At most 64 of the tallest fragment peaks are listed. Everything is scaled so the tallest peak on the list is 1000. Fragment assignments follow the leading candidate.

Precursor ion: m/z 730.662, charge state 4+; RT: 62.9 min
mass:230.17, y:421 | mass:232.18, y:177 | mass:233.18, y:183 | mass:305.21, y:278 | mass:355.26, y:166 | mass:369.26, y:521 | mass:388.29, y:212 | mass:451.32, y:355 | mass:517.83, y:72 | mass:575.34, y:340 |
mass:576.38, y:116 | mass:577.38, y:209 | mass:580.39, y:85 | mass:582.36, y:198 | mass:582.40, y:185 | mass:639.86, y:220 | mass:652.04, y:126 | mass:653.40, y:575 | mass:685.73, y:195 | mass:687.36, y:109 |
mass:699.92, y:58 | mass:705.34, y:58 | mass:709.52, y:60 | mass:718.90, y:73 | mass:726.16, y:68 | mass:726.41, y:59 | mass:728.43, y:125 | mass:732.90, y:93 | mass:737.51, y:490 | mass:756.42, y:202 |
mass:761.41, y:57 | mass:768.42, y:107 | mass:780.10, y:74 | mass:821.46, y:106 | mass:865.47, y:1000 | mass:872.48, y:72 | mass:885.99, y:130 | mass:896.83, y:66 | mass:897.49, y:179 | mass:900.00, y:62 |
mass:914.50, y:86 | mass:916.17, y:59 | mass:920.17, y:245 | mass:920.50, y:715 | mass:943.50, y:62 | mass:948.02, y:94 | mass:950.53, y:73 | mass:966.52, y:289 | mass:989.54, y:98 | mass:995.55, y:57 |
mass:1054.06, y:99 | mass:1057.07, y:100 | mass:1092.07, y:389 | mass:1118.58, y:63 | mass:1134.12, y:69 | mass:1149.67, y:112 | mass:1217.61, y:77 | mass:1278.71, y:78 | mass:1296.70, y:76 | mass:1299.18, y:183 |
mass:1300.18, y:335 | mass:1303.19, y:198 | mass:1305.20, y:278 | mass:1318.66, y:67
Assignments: y1 +K[+304.2071] = 451.32, y2 +M = 582.36, y3 +A = 653.40, y4 +D = 768.42, y5 +P = 865.47, y6 +T = 966.52, y7^2 +K[+304.2071] = 699.92, y8^2 +G = 728.43, y9^2 +W = 821.46, y10^2 +E = 885.99, y11^2 +D = 943.50, y14^2 +PAE = 1092.07, b1 +[+304.2071]-K[+304.2071] = 737.51, b1^2 = 369.26, b4^2 +PAE = 517.83, b5 +D = 1149.67, b5^2 = 575.34, b6 +E = 1278.71, b6^2 = 639.86, b7^2 +W = 732.90, b8^2 +G = 761.41, b9^3 +K[+304.2071] = 652.04, b10^3 +T = 685.73, b12^2 +PD = 1134.12, b12^3 = 756.42, b13^3 +A = 780.10, a1 = 709.52, p-H2O^4 = 726.16, p-NH3^4 = 726.41, intact tag = 305.21
Best candidate: [+304.2071]-K[+304.2071]PAEDEWGK[+304.2071]TPDAMK[+304.2071]
ID confidence: firm
Calculated mass: 2918.6318 Da; Intensity explained: 55%; From protein: Ferritin light chain (FTL, P02792); Taxon: Homo sapiens; Measured neutral mass: 2918.619 Da

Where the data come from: The analysed material came from Homo sapiens. Proteolytic enzyme: trypsin. MS/MS on Orbitrap Exploris 480, fragmentation by HCD.